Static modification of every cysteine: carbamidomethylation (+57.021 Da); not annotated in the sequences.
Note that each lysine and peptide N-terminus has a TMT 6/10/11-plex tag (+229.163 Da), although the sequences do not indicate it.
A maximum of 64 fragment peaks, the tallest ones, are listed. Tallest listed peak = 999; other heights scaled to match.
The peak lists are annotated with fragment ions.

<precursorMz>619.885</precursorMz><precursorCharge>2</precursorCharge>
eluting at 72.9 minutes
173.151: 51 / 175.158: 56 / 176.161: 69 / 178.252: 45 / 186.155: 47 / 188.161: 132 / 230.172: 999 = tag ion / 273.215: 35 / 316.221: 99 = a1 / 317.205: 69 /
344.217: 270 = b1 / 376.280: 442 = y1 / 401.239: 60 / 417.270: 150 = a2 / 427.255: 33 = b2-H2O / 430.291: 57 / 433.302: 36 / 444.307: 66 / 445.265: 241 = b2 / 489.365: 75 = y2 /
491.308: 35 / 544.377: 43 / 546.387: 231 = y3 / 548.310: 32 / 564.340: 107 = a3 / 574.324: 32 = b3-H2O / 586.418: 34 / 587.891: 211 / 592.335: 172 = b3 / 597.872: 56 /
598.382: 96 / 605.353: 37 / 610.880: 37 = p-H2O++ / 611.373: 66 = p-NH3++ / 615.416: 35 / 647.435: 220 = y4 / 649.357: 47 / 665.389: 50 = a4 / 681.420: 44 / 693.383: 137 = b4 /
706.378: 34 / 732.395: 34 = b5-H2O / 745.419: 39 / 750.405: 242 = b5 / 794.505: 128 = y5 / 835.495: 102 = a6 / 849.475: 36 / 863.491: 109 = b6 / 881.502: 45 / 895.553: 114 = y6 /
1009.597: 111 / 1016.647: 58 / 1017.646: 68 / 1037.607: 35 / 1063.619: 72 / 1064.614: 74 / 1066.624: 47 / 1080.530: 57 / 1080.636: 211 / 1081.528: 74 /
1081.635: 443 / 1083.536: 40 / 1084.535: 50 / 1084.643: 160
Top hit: NTFTGIK [99%]
Modified residues: only the fixed ones | Explained intensity: 57% | From protein: Binding-protein-dependent transport systems inner membrane component (Dhaf_2803, B8FXA8) | Protein positions: 105-111 | Protein's organism: Desulfitobacterium hafniense | Measured neutral mass: 1237.755 Da

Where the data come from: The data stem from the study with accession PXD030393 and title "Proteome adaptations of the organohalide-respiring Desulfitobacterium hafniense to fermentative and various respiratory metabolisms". The sample under study is from Desulfitobacterium hafniense DCB-2. Experimental condition: strain: DCB-2; material: cells; extract: OFF-Gel peptide fraction; fraction: 12. Digestion protease: trypsin. Mass spectrometer: Orbitrap Fusion Lumos. Fragmentation method: HCD.